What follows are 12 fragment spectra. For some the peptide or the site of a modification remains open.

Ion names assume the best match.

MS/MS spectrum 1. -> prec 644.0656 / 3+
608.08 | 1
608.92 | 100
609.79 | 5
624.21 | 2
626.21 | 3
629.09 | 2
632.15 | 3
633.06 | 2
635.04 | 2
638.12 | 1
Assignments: no ion series assigned
Best hit: none found

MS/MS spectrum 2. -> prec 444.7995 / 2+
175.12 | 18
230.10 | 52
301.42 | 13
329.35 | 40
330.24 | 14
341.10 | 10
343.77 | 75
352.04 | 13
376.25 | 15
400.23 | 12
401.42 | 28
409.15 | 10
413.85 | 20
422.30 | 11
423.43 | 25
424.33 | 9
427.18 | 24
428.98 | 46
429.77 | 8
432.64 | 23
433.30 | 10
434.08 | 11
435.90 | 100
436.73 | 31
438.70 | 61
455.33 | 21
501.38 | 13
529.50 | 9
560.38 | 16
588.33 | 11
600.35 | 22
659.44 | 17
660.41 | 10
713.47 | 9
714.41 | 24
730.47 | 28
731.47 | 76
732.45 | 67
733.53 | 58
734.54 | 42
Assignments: no ion series assigned
Best hit: no reliable match

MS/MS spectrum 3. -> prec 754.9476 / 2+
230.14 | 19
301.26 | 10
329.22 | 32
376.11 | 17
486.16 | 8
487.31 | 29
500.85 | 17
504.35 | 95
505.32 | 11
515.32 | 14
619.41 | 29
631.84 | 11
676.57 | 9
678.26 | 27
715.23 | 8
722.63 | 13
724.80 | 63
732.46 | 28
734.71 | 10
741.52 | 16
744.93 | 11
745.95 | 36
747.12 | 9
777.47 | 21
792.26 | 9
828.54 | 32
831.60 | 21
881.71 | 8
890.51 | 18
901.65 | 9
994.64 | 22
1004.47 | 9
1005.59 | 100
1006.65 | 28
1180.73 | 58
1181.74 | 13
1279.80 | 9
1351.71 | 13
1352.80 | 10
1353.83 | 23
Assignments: no ion series assigned
Best hit: no peptide assigned

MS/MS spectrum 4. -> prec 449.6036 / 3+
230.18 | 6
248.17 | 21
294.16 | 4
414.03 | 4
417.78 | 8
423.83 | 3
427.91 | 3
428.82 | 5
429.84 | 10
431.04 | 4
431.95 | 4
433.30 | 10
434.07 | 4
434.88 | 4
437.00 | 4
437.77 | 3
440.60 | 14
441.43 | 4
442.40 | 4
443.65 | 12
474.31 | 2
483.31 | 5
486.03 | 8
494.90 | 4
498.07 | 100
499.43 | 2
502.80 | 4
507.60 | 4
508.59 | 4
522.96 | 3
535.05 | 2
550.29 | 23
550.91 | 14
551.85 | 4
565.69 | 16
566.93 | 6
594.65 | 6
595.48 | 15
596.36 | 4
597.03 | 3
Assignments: no ion series assigned
Best hit: unassigned

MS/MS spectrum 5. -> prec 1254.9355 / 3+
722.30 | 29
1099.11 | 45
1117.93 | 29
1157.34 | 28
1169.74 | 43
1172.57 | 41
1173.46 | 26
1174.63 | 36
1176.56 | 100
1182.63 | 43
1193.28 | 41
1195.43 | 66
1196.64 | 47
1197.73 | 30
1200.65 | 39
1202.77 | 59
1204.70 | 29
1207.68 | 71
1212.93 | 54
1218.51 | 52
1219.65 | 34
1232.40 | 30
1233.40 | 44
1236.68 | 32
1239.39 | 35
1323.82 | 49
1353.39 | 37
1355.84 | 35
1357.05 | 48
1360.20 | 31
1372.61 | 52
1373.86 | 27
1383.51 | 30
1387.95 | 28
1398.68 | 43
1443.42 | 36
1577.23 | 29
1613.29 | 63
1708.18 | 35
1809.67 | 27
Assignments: no ion series assigned
Best hit: unassigned

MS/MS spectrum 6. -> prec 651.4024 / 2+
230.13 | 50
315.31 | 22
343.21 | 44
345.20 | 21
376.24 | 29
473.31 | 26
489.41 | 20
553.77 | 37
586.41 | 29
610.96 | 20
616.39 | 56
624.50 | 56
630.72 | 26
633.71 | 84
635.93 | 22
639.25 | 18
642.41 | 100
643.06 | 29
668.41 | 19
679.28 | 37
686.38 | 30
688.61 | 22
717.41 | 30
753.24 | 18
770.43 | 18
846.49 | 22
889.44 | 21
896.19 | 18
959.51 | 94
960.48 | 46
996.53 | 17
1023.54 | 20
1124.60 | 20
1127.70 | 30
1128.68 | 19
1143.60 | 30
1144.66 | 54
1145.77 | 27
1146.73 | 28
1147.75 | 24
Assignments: parent-18^2+ at 642.41, y9 at 959.51, y6 at 616.39, y9 M+1 at 960.48, b1 at 343.21, b9 at 1127.70, b4 at 686.38, a1 at 315.31, y8 at 846.49, b9 M+1 at 1128.68, b4-18 at 668.41, b8-18 at 996.53
Best hit: [+229.1629]-IITEGASILR
ID confidence: 0.65

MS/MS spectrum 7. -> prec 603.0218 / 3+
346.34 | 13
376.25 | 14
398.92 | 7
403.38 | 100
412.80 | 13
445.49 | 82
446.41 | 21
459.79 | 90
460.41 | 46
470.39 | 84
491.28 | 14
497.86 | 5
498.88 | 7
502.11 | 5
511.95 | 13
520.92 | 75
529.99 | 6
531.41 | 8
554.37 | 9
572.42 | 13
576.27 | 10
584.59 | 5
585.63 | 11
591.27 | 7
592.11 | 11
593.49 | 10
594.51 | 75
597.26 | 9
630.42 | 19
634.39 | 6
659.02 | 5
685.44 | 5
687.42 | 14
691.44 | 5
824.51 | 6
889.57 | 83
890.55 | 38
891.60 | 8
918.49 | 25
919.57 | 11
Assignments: b5^2+ at 403.38, b6^2+ at 459.79, y6 at 889.57, y6^2+ at 445.49, y6 M+1 at 890.55, b6 at 918.49, y1 at 376.25, y4-18 at 687.42, y2 at 491.28, b4^2+ at 346.34, b6 M+1 at 919.57, b9-18^2+ at 593.49, b3 at 554.37, parent-18^3+ at 597.26, b4 at 691.44, b10^2+ at 659.02
Best hit: [+229.1629]-NPIHNIPSTLDK[+229.1629]
ID confidence: 0.70

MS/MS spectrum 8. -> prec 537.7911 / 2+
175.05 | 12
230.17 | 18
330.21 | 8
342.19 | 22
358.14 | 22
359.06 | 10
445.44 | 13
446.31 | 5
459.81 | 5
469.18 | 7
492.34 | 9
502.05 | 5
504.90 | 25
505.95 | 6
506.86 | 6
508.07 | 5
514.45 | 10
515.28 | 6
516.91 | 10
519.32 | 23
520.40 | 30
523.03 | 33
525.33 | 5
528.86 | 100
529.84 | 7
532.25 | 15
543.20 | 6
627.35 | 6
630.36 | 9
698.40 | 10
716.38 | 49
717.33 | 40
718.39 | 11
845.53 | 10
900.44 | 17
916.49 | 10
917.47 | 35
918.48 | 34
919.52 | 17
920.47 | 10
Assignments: parent-18^2+ at 528.86, b5 at 716.38, y7 at 717.33, y3-17 at 342.19, b1 at 358.14, b7 at 900.44, b3 at 532.25, y1 at 175.05, y7 M+1 at 718.39, b5-18 at 698.40, y6 at 630.36, a1 at 330.21, y5 at 543.20, y5-18 at 525.33
Best hit: [+229.1629]-QSSPSPSR
ID confidence: 0.90
Cleavages seen: 5 of 7
From protein: SH2 domain-containing adapter protein B (SHB, Q15464)

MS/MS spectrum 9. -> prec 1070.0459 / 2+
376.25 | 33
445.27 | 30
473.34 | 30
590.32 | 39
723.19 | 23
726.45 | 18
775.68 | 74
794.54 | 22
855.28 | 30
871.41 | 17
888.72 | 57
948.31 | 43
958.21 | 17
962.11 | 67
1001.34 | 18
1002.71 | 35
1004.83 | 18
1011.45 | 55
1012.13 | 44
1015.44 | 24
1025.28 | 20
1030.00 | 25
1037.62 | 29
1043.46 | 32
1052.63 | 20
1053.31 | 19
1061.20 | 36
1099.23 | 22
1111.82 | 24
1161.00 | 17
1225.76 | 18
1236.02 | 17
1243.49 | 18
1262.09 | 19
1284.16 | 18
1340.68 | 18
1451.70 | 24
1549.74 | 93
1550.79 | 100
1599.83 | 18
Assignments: b11 M+1 at 1550.79, b11 at 1549.74, b11^2+ at 775.68, b14^2+ at 962.11, b13^2+ at 888.72, b15^2+ at 1011.45, y5 at 590.32, parent-18^2+ at 1061.20, b5 at 855.28, y14 at 1599.83
Best hit: [+229.1629]-YFSLDLTHDEVPEFVV
ID confidence: 0.70

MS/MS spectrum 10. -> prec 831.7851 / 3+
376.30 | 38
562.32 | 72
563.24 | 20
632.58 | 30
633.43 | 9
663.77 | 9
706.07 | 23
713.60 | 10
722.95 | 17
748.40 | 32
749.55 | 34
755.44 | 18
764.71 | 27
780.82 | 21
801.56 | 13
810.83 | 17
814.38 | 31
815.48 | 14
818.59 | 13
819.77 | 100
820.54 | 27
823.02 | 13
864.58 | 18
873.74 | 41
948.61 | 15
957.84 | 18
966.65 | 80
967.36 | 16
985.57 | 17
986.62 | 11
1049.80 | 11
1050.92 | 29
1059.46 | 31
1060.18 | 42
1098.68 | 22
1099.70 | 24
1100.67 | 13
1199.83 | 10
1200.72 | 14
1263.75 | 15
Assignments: no ion series assigned
Best hit: unidentified

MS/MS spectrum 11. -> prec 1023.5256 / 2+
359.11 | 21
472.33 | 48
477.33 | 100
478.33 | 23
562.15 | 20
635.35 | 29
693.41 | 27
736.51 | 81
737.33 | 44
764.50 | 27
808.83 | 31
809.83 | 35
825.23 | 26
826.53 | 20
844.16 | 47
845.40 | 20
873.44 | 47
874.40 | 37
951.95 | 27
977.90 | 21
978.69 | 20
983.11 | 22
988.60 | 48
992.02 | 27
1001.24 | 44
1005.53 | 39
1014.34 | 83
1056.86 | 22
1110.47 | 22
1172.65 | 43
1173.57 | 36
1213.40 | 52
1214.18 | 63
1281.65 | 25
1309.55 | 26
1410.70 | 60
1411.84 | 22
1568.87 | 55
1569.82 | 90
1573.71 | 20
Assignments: no ion series assigned
Best hit: no peptide assigned

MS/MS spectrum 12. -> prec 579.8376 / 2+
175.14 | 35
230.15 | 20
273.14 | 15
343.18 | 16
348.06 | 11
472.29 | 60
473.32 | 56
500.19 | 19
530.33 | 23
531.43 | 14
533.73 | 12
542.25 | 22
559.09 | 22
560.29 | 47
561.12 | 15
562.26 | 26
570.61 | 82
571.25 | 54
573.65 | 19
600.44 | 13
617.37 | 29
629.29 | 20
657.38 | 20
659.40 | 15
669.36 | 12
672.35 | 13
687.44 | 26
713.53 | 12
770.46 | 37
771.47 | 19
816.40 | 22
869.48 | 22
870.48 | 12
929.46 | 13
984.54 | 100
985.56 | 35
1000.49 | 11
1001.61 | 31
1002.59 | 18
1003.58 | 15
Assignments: b7 at 984.54, parent-18^2+ at 570.61, b2 at 472.29, b5 at 770.46, b7 M+1 at 985.56, y1 at 175.14, y6 at 687.44, y5-17 at 542.25, y7 at 816.40, b6 at 869.48, b4 at 657.38, b5 M+1 at 771.47, b1 at 343.18, y2-17 at 273.14, b3 at 600.44, b6 M+1 at 870.48, y6-18 at 669.36
Best hit: [+229.1629]-IEQGIVDR
ID confidence: 0.95
Cleavages seen: 7 of 7
From protein: Volume-regulated anion channel subunit LRRC8A (LRRC8A, Q8IWT6)

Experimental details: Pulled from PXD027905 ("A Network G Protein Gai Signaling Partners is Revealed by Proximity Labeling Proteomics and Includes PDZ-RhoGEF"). The analysed material came from Homo sapiens. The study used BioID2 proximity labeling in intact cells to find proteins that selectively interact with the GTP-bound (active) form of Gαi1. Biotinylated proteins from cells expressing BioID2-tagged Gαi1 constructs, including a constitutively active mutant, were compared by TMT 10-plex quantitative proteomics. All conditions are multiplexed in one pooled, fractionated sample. Proteins were digested with trypsin. For these measurements the instrument was Orbitrap Fusion and fragmentation was done by CID. The fragment scans are low resolution (about ±0.5 m/z).